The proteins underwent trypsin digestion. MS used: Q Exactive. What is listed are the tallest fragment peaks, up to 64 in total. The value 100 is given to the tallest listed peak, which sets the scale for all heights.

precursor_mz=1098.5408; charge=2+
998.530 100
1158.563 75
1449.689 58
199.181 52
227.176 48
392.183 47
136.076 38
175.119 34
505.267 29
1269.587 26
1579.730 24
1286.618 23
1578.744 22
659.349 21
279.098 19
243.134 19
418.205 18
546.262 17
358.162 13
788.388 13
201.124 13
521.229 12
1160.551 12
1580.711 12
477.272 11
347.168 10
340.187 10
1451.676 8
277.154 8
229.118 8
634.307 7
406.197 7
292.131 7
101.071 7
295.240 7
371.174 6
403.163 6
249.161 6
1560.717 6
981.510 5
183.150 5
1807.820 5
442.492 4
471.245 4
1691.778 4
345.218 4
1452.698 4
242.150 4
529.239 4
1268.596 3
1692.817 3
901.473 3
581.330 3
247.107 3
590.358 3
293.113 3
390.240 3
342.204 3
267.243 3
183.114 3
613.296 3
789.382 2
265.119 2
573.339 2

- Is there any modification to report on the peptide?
  Yes, the peptide carries carbamidomethylation on C9.

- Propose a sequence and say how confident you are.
  ILYDIEYQC[+57.0215]PIELQAGDR
Confidence: 99%

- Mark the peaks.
  101.07: Q immonium, 136.08: Y immonium, 175.12: y1, 199.18: a2, 201.12: int(DI-28), 227.18: b2, 229.12: int(DI), 242.15: int(LQ), 243.13: int(IE), 249.16: int(LY-28), 265.12: int(EY-28), 277.15: int(LY), 279.10: int(YD), 292.13: int(YQ), 293.11: int(EY), 340.19: int(PIE), 347.17: y3, 358.16: int(DIE), 371.17: int(C[+57.0215]PI), 390.24: b3, 392.18: int(LYD), 406.20: int(IEY), 418.21: y4, 477.27: a4, 505.27: b4, 521.23: int(YDIE), 529.24: y5-17, 546.26: y5, 581.33: int(PIELQ), 659.35: y6, 788.39: y7, 901.47: y8, 981.51: y9-17, 998.53: y9, 1158.56: y10, 1268.60: y11-18, 1269.59: y11-17, 1286.62: y11, 1449.69: y12, 1560.72: y13-18

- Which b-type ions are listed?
  b2, b3 and b4.

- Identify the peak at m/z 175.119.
  Peak m/z 175.119 -> y1: the last residue (R), charge 1+.

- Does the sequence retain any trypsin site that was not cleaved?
  Missed cleavages: none.

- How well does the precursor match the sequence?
  Error +4.6 ppm vs. calculated m/z 1098.5357.